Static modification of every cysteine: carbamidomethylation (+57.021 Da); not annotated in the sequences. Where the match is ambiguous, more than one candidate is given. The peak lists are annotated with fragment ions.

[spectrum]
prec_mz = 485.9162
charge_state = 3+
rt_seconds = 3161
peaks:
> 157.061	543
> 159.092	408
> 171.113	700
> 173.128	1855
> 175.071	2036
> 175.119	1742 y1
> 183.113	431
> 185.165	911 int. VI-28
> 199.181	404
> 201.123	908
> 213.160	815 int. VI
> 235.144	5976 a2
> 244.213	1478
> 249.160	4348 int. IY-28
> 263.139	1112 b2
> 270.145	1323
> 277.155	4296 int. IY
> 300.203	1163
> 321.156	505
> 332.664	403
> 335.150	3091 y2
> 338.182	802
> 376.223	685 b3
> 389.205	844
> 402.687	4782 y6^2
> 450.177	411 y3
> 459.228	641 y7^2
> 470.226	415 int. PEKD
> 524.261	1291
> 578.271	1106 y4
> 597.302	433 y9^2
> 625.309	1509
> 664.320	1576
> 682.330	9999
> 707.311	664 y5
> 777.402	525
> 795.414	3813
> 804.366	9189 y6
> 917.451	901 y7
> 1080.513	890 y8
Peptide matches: {"YVIYIPEKDCR": 0.99}
Calculated mass: 1454.7228 Da; Bond coverage: 9 of 10; From protein: TNase-like domain-containing protein (EHI_005150, C4M0A8); Residues: 513-523; Protein's organism: Entamoeba histolytica; Precursor neutral mass: 1454.727 Da; Stretches of unproven order: Y1-V2
Probably mixed in: SSLGTWYR (2+, m/z 485.24): 175.071 (b2), 338.182 (y2), 524.261 (y3), 625.309 (y4), 682.330 (y5), 795.414 (y6)

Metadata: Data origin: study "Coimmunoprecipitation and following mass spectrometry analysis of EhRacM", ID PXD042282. The sample was sourced from Entamoeba histolytica HM-1:IMSS. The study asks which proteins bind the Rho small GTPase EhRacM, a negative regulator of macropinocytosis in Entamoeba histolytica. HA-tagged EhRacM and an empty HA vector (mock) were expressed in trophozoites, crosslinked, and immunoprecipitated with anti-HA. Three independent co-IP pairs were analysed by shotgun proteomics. Recorded for this sample: strain: HM-1:IMSS; material: trophozoites; genotype: HA-EhRacM overexpression; treatment: DSP crosslinking; medium: BIS medium; extract: anti-HA co-immunoprecipitation eluate. Digestion was done with trypsin. Instrument for these spectra: Orbitrap Fusion Lumos.